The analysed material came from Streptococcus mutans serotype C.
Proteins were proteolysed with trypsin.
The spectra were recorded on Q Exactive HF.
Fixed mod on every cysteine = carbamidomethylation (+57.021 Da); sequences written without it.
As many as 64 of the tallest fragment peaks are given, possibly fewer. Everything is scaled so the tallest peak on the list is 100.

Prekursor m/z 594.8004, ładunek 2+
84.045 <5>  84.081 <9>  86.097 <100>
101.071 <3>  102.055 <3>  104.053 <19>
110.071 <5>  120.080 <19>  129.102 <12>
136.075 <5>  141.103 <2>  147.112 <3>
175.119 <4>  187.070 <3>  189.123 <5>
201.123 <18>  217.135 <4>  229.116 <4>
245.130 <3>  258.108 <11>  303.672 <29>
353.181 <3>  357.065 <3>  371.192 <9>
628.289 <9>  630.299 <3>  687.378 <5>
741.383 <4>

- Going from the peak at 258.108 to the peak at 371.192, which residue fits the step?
  The two peaks differ by 113.084; this matches leucine or isoleucine (L/I), residue mass 113.084.

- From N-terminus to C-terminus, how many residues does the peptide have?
  Its length is 11 residues.

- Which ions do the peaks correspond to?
  y2 +IG 189.123; b2 +AD 187.070; b3 +A 258.108; b4 +L 371.192; b6 +QE 628.289; b7 +L 741.383; b4-H2O 353.181; internal MI-CO 217.135; internal MI 245.130; imm E-H2O 84.045; imm L/I 86.097; imm Q 101.071; imm E 102.055; imm M 104.053

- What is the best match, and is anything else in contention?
  #1 ADALQELQMIG (prob. 0.99)

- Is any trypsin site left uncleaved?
  The peptide contains none.